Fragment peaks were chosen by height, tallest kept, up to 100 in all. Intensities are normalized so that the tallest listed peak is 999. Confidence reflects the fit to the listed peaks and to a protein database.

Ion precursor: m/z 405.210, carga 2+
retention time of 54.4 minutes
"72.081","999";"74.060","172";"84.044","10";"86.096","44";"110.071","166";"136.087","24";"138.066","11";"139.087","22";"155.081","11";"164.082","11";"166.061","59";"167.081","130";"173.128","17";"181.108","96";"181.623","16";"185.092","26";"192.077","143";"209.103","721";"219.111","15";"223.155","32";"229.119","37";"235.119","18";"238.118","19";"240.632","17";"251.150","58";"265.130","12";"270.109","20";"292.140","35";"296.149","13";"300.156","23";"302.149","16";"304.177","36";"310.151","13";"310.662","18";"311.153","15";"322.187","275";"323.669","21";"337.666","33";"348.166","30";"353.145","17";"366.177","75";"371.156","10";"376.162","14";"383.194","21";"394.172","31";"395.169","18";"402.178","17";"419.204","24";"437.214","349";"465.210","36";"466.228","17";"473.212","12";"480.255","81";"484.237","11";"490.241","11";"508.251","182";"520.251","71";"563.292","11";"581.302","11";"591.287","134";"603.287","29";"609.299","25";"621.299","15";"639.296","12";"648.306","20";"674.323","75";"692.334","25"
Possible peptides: not identified

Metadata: The origin of the sample is Arabidopsis thaliana. Digestion enzyme: trypsin. These are HCD spectra acquired on Orbitrap Fusion.